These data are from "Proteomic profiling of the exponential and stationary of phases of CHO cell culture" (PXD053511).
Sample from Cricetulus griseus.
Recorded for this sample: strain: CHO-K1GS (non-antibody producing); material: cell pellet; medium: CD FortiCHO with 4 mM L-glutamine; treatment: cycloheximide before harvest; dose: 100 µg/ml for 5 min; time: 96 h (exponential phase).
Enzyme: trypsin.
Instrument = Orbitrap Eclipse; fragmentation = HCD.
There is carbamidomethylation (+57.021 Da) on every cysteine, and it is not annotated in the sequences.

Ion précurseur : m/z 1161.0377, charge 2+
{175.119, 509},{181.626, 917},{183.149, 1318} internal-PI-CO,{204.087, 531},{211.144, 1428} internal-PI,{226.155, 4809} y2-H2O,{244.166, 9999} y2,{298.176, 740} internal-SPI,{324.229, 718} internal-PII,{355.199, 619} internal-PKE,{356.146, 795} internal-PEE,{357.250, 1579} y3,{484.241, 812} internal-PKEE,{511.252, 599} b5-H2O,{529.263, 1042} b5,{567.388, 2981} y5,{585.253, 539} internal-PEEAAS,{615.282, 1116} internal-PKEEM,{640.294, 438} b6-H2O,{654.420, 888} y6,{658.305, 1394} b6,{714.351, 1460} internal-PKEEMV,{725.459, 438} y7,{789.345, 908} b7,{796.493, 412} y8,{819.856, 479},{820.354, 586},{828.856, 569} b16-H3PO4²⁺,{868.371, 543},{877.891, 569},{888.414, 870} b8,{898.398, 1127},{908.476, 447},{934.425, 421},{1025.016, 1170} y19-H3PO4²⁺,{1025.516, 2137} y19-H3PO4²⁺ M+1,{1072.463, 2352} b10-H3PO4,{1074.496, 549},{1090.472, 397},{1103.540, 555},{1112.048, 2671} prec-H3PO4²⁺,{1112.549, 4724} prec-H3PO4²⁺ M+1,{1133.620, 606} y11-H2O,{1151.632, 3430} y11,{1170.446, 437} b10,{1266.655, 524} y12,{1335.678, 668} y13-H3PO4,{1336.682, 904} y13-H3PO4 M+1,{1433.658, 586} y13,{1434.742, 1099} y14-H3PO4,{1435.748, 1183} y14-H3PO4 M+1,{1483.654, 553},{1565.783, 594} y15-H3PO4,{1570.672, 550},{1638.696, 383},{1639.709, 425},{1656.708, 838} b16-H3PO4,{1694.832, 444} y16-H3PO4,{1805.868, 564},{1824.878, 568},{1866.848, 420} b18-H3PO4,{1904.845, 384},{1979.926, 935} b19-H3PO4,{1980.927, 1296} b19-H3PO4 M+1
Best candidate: SSPKEEMVS[+79.9663]DPEEAASPIIPK - 99%
Mods: phosphorylation on S9
Molecular formula: C96H158N23O39PS
Mass error: +2.7 ppm
Precursor neutral mass: 2320.061 Da
Residues whose order the peaks leave open: S1-E5, P11-E13, P17-I18, P20-K21